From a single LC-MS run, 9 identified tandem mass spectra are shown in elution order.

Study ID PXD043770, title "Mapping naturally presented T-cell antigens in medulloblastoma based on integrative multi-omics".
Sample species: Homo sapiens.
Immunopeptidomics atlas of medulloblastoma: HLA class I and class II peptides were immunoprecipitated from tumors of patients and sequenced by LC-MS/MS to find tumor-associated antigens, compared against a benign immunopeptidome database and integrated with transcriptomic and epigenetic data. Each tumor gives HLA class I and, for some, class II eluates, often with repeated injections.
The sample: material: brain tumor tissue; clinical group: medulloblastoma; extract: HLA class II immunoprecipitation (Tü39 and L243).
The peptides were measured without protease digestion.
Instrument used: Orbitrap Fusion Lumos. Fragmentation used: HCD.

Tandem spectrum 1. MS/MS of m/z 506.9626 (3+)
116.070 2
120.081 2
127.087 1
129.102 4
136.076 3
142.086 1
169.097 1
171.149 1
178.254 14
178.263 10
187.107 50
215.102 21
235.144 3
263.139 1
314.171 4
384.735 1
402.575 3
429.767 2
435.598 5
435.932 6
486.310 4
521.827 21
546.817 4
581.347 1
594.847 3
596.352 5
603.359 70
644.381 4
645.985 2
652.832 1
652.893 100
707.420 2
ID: DVVYALKRQGRTL (confidence 0.90)
Calculated monoisotopic mass: 1517.8678 Da
Peaks accounted for:
| m/z | ion |
|---|---|
| 652.893 | y(11)²⁺ |
| 603.359 | y(10)²⁺ |
| 187.107 | a(2) |
| 521.827 | y(9)²⁺ |
| 215.102 | b(2) |
| 435.932 | y(11)³⁺ 13C |
| 435.598 | y(11)³⁺ |
| 314.171 | b(3) |
| 486.310 | y(8)²⁺ |
| 644.381 | y(11)-NH3²⁺ |
| 136.076 | Imm-Y |
| 594.847 | y(10)-NH3²⁺ |
| 402.575 | y(10)³⁺ |
| 235.144 | internal VY-CO |
| 429.767 | y(7)²⁺ |
| 263.139 | internal VY |

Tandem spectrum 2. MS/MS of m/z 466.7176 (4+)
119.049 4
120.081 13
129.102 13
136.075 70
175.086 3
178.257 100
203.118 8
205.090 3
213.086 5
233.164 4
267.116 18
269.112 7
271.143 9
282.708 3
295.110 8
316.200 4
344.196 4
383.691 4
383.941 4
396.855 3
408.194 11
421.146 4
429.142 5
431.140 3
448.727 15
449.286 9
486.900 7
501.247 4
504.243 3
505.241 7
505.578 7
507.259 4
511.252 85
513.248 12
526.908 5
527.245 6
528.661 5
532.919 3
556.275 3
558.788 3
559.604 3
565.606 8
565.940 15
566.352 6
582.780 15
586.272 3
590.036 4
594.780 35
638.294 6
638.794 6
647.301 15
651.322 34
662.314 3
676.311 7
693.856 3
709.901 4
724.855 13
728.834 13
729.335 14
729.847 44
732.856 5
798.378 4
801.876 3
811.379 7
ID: M[Oxidation]FLYEYARRHPDYS (confidence 0.90)
Calculated monoisotopic mass: 1862.8410 Da
Peaks accounted for:
| m/z | ion |
|---|---|
| 136.075 | Imm-Y |
| 267.116 | a(2) |
| 582.780 | y(9)²⁺ |
| 647.301 | y(10)²⁺ |
| 729.335 | y(11)²⁺ 13C |
| 728.834 | y(11)²⁺ |
| 120.081 | Imm-F |
| 408.194 | b(3) |
| 295.110 | b(2) |
| 269.112 | y(2) |
| 638.794 | y(10)-NH3²⁺ |
| 638.294 | y(10)-H2O²⁺ |
| 344.196 | b(3)-CH4SO |
| 501.247 | y(8)²⁺ |
| 507.259 | b(4)-CH4SO |
| 798.378 | b(12)²⁺ |

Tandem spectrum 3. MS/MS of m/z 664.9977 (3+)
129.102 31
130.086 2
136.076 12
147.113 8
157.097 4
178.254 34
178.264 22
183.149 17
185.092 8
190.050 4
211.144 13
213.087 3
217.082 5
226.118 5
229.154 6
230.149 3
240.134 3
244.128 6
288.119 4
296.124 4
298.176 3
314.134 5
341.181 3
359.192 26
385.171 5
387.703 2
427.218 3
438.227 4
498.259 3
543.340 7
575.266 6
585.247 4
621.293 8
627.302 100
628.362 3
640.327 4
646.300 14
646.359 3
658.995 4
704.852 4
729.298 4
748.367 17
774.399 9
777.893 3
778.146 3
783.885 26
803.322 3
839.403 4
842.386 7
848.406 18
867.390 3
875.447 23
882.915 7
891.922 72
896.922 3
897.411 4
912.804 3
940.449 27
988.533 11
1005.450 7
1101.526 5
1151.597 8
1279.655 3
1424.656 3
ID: LPSEASEQYLTKASEPDK (confidence 0.99)
Calculated monoisotopic mass: 1991.9688 Da
Peaks accounted for:
| m/z | ion |
|---|---|
| 627.302 | y(17)³⁺ |
| 891.922 | y(16)²⁺ |
| 129.102 | y(1)-H2O |
| 940.449 | y(17)²⁺ |
| 359.192 | y(3) |
| 783.885 | y(14)²⁺ |
| 875.447 | y(8) |
| 848.406 | y(15)²⁺ |
| 748.367 | y(13)²⁺ |
| 183.149 | a(2) |
| 646.300 | y(6) |
| 211.144 | b(2) |
| 136.076 | Imm-Y |
| 988.533 | y(9) |
| 774.399 | y(7) |
| 1151.597 | y(10) |
| 147.113 | y(1) |
| 185.092 | internal PS |
| 1005.450 | b(9) |
| 842.386 | b(8) |
| 882.915 | y(16)-H2O²⁺ |
| 575.266 | y(5) |
| 244.128 | y(2)-H2O |
| 217.082 | internal SE |
| 385.171 | internal PSEA |
| 314.134 | internal PSE |
| 438.227 | y(8)²⁺ |
| 157.097 | internal PS-CO |
| 839.403 | y(15)-H2O²⁺ |
| 296.124 | internal PSE-H2O |
| 658.995 | precursor-H2O³⁺ |
| 704.852 | y(12)²⁺ |
| 288.119 | internal SEA |
| 640.327 | y(11)²⁺ |
| 1279.655 | y(11) |
| 341.181 | y(3)-H2O |
| 298.176 | b(3) |
| 213.087 | internal PD |
| 427.218 | b(4) |
| 498.259 | b(5) |
| 230.149 | internal TK |
| 130.086 | y(1)-NH3 |
| 387.703 | y(7)²⁺ |

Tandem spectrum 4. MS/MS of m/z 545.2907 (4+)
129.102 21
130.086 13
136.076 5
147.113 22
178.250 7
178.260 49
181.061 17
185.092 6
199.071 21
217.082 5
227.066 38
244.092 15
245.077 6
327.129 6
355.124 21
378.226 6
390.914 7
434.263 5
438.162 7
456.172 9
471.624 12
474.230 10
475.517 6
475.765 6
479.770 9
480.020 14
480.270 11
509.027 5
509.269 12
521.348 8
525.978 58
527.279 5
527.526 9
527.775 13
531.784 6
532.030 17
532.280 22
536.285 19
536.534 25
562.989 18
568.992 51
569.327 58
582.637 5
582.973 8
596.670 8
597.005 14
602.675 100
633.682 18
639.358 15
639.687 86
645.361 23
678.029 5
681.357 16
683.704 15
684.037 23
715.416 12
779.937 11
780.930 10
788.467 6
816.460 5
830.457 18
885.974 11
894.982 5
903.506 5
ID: EDQTEYLEERRIKEIVK (confidence 0.99)
Calculated monoisotopic mass: 2177.1328 Da
Peaks accounted for:
| m/z | ion |
|---|---|
| 602.675 | y(14)³⁺ |
| 569.327 | y(13)³⁺ 13C |
| 525.978 | y(12)³⁺ |
| 568.992 | y(13)³⁺ |
| 227.066 | b(2)-H2O |
| 645.361 | y(15)³⁺ |
| 684.037 | y(16)³⁺ 13C |
| 147.113 | y(1) |
| 129.102 | y(1)-H2O |
| 355.124 | b(3)-H2O |
| 683.704 | y(16)³⁺ |
| 130.086 | y(1)-NH3 |
| 471.624 | y(11)³⁺ |
| 456.172 | b(4)-H2O |
| 521.348 | y(8)²⁺ |
| 390.914 | y(9)³⁺ |
| 788.467 | y(12)²⁺ |
| 245.077 | b(2) |
| 217.082 | a(2) |
| 136.076 | Imm-Y |
| 903.506 | y(14)²⁺ |

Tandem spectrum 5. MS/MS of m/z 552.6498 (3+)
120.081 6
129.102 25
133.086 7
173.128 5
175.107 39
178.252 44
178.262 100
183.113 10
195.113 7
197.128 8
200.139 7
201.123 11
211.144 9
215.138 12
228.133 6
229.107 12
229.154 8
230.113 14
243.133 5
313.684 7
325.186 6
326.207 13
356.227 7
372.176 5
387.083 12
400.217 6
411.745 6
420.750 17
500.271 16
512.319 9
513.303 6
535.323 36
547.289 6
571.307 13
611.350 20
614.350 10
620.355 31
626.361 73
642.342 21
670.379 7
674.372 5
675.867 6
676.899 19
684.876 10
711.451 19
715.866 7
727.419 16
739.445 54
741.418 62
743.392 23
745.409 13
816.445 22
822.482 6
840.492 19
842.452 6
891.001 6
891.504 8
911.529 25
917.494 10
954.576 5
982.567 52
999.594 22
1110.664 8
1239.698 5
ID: LRELNITAAKEIEVG (confidence 0.99)
Calculated monoisotopic mass: 1654.9254 Da
Peaks accounted for:
| m/z | ion |
|---|---|
| 626.361 | b(5) |
| 741.418 | b(13)²⁺ |
| 739.445 | b(6) |
| 982.567 | b(9) |
| 175.107 | y(2) |
| 620.355 | b(11)²⁺ |
| 911.529 | b(8) |
| 816.445 | y(8) |
| 611.350 | b(11)-H2O²⁺ |
| 840.492 | b(7) |
| 711.451 | a(6) |
| 676.899 | b(12)²⁺ |
| 420.750 | b(7)²⁺ |
| 500.271 | internal KEIE |
| 745.409 | y(7) |
| 215.138 | internal IT |
| 684.876 | y(13)-H2O²⁺ |
| 917.494 | y(9) |
| 512.319 | b(4) |
| 1110.664 | b(10) |
| 197.128 | internal IT-H2O |
| 200.139 | internal AK |
| 313.684 | b(5)²⁺ |
| 228.133 | internal LN |
| 411.745 | b(7)-H2O²⁺ |
| 822.482 | b(7)-H2O |
| 400.217 | y(8)-NH3²⁺ |
| 372.176 | internal EIE |
| 1239.698 | b(11) |
| 674.372 | y(6) |
| 243.133 | internal EL |
| 954.576 | a(9) |

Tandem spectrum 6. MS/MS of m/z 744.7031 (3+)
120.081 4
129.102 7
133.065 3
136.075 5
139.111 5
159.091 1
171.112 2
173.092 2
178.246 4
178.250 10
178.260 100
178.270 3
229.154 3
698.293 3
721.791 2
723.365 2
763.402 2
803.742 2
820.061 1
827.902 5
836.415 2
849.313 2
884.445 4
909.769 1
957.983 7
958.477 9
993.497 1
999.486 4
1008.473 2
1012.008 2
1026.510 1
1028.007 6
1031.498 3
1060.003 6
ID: LGM[Oxidation]FLYEYARRHPDYSVV (confidence 0.90)
Calculated monoisotopic mass: 2231.0834 Da
Peaks accounted for:
| m/z | ion |
|---|---|
| 958.477 | y(15)²⁺ 13C |
| 957.983 | y(15)²⁺ |
| 1060.003 | y(17)²⁺ |
| 1028.007 | y(17)-CH4SO²⁺ |
| 827.902 | y(13)²⁺ |
| 136.075 | Imm-Y |
| 884.445 | y(14)²⁺ |
| 120.081 | Imm-F |
| 1031.498 | y(16)²⁺ |
| 171.112 | b(2) |
| 723.365 | precursor-CH4SO³⁺ |
| 1008.473 | b(16)²⁺ |

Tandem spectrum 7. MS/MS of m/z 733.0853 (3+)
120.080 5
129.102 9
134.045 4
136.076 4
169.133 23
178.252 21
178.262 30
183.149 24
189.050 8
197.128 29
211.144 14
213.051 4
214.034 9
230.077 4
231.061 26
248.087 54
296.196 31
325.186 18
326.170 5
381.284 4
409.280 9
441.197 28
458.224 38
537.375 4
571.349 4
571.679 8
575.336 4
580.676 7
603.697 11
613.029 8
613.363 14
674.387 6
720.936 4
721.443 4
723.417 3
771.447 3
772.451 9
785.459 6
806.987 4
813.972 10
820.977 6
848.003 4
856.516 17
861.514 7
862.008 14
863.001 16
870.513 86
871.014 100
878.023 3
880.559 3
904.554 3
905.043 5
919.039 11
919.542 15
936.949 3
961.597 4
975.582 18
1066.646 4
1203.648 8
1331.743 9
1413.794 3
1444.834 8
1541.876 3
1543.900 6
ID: PVVIKNKTWKFVEGLPIND (confidence 0.99)
Calculated monoisotopic mass: 2196.2307 Da
Peaks accounted for:
| m/z | ion |
|---|---|
| 871.014 | b(15)²⁺ 13C |
| 870.513 | b(15)²⁺ |
| 248.087 | y(2) |
| 458.224 | y(4) |
| 296.196 | b(3) |
| 197.128 | b(2) |
| 441.197 | y(4)-NH3 |
| 231.061 | y(2)-NH3 |
| 183.149 | internal LP-CO |
| 169.133 | a(2) |
| 975.582 | b(17)²⁺ |
| 325.186 | internal PIN |
| 919.542 | b(16)²⁺ 13C |
| 211.144 | internal LP |
| 919.039 | b(16)²⁺ |
| 813.972 | b(14)²⁺ |
| 409.280 | b(4) |
| 861.514 | b(15)-H2O²⁺ |
| 785.459 | b(13)²⁺ |
| 120.080 | Imm-F |
| 230.077 | y(2)-H2O |
| 721.443 | b(12)²⁺ 13C |
| 381.284 | a(4) |
| 720.936 | b(12)²⁺ |
| 134.045 | y(1) |
| 537.375 | b(5) |
| 1066.646 | b(9) |
| 880.559 | b(8) |

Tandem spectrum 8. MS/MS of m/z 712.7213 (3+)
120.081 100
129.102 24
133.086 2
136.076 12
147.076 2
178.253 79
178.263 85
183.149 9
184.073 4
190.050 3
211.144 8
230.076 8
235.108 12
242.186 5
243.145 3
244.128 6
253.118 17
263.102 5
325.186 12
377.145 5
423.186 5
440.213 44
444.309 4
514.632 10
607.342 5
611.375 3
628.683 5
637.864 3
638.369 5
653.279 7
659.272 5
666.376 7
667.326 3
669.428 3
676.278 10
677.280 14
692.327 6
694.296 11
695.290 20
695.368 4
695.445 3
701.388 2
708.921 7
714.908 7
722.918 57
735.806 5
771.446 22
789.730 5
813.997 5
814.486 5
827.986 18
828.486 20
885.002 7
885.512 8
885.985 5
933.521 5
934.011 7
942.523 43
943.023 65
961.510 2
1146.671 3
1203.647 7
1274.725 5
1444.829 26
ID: IKNKTWKFVEGLPINDFS (confidence 0.90)
Calculated monoisotopic mass: 2135.1415 Da
Peaks accounted for:
| m/z | ion |
|---|---|
| 120.081 | Imm-F |
| 943.023 | b(16)²⁺ 13C |
| 722.918 | b(12)²⁺ |
| 440.213 | internal PIND |
| 942.523 | b(16)²⁺ |
| 1444.829 | b(12) |
| 771.446 | b(6) |
| 828.486 | b(14)²⁺ 13C |
| 827.986 | b(14)²⁺ |
| 253.118 | y(2) |
| 235.108 | y(2)-H2O |
| 325.186 | internal PIN |
| 934.011 | b(16)-NH3²⁺ |
| 666.376 | b(11)²⁺ |
| 885.002 | b(15)²⁺ |
| 692.327 | y(6) |
| 242.186 | b(2) |
| 1274.725 | b(10) |
| 377.145 | internal NDF |
| 933.521 | b(16)-H2O²⁺ |
| 637.864 | b(10)²⁺ |

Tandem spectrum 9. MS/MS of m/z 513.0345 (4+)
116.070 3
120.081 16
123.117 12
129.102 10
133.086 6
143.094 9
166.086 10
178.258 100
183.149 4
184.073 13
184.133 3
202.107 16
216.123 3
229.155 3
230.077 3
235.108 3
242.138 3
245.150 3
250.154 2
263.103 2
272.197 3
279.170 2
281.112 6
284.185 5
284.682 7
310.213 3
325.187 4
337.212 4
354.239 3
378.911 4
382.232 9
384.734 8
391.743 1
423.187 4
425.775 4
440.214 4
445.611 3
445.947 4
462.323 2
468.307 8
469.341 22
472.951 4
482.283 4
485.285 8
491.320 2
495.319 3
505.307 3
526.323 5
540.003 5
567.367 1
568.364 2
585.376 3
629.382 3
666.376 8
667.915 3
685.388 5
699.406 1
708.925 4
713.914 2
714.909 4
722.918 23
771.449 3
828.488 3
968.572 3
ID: IKNKTWKFVEGLPINDF (confidence 0.90)
Calculated monoisotopic mass: 2048.1095 Da
Peaks accounted for:
| m/z | ion |
|---|---|
| 722.918 | b(12)²⁺ |
| 120.081 | Imm-F |
| 166.086 | y(1) |
| 666.376 | b(11)²⁺ |
| 281.112 | y(2) |
| 284.185 | b(5)-H2O²⁺ |
| 482.283 | b(12)³⁺ |
| 585.376 | b(5) |
| 771.449 | b(6) |
| 713.914 | b(12)-H2O²⁺ |
| 263.103 | y(2)-H2O |